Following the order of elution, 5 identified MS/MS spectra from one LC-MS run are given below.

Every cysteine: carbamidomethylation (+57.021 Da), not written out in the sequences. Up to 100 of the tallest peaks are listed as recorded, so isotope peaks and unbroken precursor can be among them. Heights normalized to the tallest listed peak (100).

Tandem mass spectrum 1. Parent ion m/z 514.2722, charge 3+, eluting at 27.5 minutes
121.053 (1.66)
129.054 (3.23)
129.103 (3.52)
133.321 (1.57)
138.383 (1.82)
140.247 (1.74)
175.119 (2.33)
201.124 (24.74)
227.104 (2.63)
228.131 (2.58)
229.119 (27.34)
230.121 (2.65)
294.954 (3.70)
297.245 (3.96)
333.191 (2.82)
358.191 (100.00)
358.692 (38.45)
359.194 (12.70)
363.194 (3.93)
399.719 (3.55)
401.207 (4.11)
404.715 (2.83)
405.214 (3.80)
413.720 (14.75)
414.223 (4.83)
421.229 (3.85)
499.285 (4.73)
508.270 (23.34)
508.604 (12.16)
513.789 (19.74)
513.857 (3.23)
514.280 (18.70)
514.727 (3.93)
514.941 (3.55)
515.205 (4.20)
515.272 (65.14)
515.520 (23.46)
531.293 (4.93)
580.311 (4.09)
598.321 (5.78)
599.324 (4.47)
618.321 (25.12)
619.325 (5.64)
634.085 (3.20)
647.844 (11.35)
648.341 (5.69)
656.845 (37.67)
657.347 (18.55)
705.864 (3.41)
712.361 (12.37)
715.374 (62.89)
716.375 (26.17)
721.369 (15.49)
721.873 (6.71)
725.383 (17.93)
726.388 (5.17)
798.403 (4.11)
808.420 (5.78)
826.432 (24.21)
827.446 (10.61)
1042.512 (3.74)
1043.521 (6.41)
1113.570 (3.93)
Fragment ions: 175.12 (y1) | 531.29 (y4) | 618.32 (y5) | 715.37 (y6) | 358.19 (y6(2+)) | 1042.51 (y9) | 656.85 (y12(2+)) | 721.37 (y13(2+)) | 229.12 (b2) | 499.29 (b5) | 725.38 (b7) | 363.19 (b7(2+)) | 826.43 (b8) | 413.72 (b8(2+)) | 647.84 (y12-H2O(2+)) | 712.36 (y13-H2O(2+)) | 808.42 (b8-H2O) | 404.72 (b8-H2O(2+)) | 201.12 (a2) | 508.27 (p-H2O(3+)) | 227.10 (internal PE) | 230.12 (b2 M+1) | 358.69 (y6(2+) M+1) | 359.19 (y6(2+) M+2) | 414.22 (b8(2+) M+1) | 508.60 (p-H2O(3+) M+1) | 619.33 (y5 M+1) | 648.34 (y12-H2O(2+) M+1) | 657.35 (y12(2+) M+1) | 716.38 (y6 M+1) | 721.87 (y13(2+) M+1) | 726.39 (b7 M+1)
Best hit: VEAKAPETPSENLR
Conf.: firm, 99%

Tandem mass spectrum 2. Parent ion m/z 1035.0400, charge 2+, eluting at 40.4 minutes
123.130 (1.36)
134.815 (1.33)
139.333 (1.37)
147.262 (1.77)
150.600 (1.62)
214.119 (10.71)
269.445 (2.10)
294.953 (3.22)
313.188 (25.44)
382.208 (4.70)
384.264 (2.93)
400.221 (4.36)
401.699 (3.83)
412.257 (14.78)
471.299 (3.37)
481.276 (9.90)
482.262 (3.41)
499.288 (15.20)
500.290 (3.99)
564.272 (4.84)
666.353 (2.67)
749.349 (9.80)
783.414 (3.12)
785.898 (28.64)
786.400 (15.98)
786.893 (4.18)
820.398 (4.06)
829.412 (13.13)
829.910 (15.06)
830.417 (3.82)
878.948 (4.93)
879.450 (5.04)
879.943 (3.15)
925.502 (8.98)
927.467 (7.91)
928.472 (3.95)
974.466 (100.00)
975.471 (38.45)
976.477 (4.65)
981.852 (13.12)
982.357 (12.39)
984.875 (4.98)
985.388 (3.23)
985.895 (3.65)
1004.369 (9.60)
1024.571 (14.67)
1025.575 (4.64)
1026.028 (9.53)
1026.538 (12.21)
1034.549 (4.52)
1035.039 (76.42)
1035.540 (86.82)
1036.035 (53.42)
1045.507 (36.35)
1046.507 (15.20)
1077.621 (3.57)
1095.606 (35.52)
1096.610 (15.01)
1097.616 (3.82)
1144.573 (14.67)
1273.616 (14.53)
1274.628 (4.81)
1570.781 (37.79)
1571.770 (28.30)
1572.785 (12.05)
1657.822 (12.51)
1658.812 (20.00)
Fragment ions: 564.27 (y6) | 749.35 (y8) | 820.40 (y9) | 974.47 (y11) | 1045.51 (y12) | 1144.57 (y13) | 1273.62 (y14) | 1570.78 (y17) | 785.90 (y17(2+)) | 1657.82 (y18) | 829.41 (y18(2+)) | 878.95 (y19(2+)) | 214.12 (b2) | 313.19 (b3) | 412.26 (b4) | 499.29 (b5) | 925.50 (b9) | 1024.57 (b10) | 1095.61 (b11) | 481.28 (b5-H2O) | 482.26 (b5-NH3) | 666.35 (b7-NH3) | 384.26 (a4) | 1026.03 (p-H2O(2+)) | 1035.04 (p(2+)) | 400.22 (internal NVVS) | 500.29 (b5 M+1) | 786.40 (y17(2+) M+1) | 829.91 (y18(2+) M+1) | 830.42 (y18(2+) M+2) | 879.45 (y19(2+) M+1) | 975.47 (y11 M+1) | 976.48 (y11 M+2) | 1025.58 (b10 M+1) | 1026.54 (p-H2O(2+) M+1) | 1035.54 (p(2+) M+1) | 1036.04 (p(2+) M+2) | 1046.51 (y12 M+1) | 1096.61 (b11 M+1) | 1097.62 (b11 M+2) | 1274.63 (y14 M+1) | 1658.81 (y18 M+1)
Best hit: VNVVSPSLEVAPGAGQGASSSR
Conf.: firm, 99%

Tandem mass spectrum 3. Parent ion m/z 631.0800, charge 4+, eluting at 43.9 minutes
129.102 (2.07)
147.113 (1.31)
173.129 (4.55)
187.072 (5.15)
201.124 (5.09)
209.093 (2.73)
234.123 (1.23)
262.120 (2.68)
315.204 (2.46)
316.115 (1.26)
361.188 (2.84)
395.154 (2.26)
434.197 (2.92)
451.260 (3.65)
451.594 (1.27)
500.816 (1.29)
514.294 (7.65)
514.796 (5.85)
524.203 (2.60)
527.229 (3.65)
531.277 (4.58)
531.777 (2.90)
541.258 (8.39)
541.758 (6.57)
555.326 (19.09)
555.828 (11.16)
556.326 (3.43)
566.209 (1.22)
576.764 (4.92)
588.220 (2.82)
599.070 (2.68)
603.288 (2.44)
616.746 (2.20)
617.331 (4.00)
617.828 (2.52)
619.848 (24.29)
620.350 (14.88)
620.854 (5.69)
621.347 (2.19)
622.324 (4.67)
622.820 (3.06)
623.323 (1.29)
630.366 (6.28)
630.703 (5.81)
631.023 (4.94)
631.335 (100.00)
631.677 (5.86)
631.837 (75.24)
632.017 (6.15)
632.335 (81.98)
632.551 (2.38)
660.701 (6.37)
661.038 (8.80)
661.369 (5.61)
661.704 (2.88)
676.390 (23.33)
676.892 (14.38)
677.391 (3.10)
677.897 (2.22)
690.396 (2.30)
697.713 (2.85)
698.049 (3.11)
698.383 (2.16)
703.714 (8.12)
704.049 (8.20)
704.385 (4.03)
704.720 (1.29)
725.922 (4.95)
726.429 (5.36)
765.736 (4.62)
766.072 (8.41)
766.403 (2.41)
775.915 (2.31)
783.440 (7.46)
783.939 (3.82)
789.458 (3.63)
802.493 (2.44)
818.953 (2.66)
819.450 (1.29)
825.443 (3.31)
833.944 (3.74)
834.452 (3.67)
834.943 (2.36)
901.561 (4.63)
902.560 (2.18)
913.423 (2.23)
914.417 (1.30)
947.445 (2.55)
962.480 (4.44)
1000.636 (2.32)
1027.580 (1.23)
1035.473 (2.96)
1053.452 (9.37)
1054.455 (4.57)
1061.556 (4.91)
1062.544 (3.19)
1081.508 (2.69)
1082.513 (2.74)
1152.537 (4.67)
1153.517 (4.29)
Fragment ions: 555.33 (y10(2+)) | 619.85 (y11(2+)) | 676.39 (y12(2+)) | 451.26 (y12(3+)) | 725.92 (y13(2+)) | 783.44 (y14(2+)) | 818.95 (y15(2+)) | 660.70 (y18(3+)) | 703.71 (y19(3+)) | 765.74 (y21(3+)) | 209.09 (b2-H2O) | 395.15 (b4-H2O) | 524.20 (b5-H2O) | 434.20 (b8-H2O(2+)) | 1053.45 (b10-H2O) | 527.23 (b10-H2O(2+)) | 1153.52 (b11-NH3) | 576.76 (b11-H2O(2+)) | 187.07 (internal GE) | 316.12 (internal GEE) | 451.59 (y12(3+) M+1) | 555.83 (y10(2+) M+1) | 556.33 (y10(2+) M+2) | 620.35 (y11(2+) M+1) | 620.85 (y11(2+) M+2) | 661.04 (y18(3+) M+1) | 661.37 (y18(3+) M+2) | 661.70 (y18(3+) M+3) | 676.89 (y12(2+) M+1) | 677.39 (y12(2+) M+2) | 677.90 (y12(2+) M+3) | 704.05 (y19(3+) M+1) | 704.39 (y19(3+) M+2) | 704.72 (y19(3+) M+3) | 726.43 (y13(2+) M+1) | 766.07 (y21(3+) M+1) | 766.40 (y21(3+) M+2) | 783.94 (y14(2+) M+1) | 819.45 (y15(2+) M+1) | 1054.46 (b10-H2O M+1)
Best hit: EPGEESQKADVLEGTAERLPPIR
Conf.: firm, 99%

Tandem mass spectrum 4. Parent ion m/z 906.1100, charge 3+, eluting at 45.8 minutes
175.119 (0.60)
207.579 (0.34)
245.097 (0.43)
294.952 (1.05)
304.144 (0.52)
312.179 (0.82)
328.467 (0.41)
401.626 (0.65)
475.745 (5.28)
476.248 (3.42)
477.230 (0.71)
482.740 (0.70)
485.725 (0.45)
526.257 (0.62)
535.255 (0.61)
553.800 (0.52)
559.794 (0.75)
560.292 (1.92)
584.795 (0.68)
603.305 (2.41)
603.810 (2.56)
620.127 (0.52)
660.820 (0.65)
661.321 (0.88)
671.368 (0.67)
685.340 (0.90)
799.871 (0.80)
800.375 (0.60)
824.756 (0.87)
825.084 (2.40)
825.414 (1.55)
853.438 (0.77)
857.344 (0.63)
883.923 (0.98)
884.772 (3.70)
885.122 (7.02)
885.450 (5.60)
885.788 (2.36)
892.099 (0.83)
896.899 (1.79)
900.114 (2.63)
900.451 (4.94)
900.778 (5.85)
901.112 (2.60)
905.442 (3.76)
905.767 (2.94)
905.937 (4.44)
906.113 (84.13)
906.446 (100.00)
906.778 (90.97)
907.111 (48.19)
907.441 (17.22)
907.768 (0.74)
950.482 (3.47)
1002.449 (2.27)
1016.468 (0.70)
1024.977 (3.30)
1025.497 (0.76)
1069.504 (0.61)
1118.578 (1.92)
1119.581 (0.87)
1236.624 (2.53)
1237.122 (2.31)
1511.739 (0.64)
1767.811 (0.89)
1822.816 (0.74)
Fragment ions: 175.12 (y1) | 312.18 (y2) | 685.34 (y5) | 853.44 (y7) | 950.48 (y8) | 475.75 (y8(2+)) | 1118.58 (y10) | 559.79 (y10(2+)) | 603.31 (y11(2+)) | 660.82 (y12(2+)) | 304.14 (b2) | 485.73 (b10(2+)) | 1069.50 (b11) | 535.26 (b11(2+)) | 584.80 (b12(2+)) | 1511.74 (b15) | 799.87 (b16(2+)) | 883.92 (b18(2+)) | 906.45 (b10-CH4SO) | 526.26 (b11-H2O(2+)) | 884.77 (p-CH4SO(3+)) | 900.11 (p-H2O(3+)) | 900.45 (p-NH3(3+)) | 906.11 (p(3+)) | 245.10 (internal M[+15.9949]P) | 476.25 (y8(2+) M+1) | 603.81 (y11(2+) M+1) | 661.32 (y12(2+) M+1) | 800.38 (b16(2+) M+1) | 900.78 (p-NH3(3+) M+1) | 901.11 (p-NH3(3+) M+2) | 907.44 (b10-CH4SO M+1) | 1119.58 (y10 M+1)
Best hit: RM[+15.9949]PPGAEAGSVVLDDSPAPPAPFEHR
Conf.: good, 90%

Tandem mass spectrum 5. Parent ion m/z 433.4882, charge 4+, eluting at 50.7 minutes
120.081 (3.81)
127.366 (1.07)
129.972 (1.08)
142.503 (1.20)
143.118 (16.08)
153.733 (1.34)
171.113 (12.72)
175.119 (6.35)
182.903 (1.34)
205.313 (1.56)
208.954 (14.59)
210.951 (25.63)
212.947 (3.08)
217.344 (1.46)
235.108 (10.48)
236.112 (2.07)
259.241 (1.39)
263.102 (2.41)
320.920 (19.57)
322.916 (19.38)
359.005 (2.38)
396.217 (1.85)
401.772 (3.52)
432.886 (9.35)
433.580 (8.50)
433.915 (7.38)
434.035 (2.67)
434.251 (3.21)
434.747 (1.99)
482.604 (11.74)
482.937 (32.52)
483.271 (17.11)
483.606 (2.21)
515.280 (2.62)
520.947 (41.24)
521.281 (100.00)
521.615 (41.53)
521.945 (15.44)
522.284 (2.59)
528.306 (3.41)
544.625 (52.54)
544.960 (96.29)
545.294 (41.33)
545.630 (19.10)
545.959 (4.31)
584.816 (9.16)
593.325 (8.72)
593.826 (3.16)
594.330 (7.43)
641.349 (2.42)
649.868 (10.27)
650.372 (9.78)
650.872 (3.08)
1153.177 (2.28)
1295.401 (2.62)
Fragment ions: 175.12 (y1) | 593.33 (y9(2+)) | 649.87 (y10(2+)) | 482.60 (y11(3+)) | 520.95 (y12(3+)) | 544.63 (y13(3+)) | 171.11 (b2) | 584.82 (y9-NH3(2+)) | 641.35 (y10-NH3(2+)) | 143.12 (a2) | 120.08 (imm F) | 544.96 (y13(3+) M+1) | 545.29 (y13(3+) M+2) | 545.63 (y13(3+) M+3) | 593.83 (y9(2+) M+1) | 650.37 (y10(2+) M+1) | 650.87 (y10(2+) M+2)
Best hit: VADFLMQGRVPWRR
Conf.: good, 90%

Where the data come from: The origin of the sample is Homo sapiens. Digestion protease: trypsin. These are HCD spectra.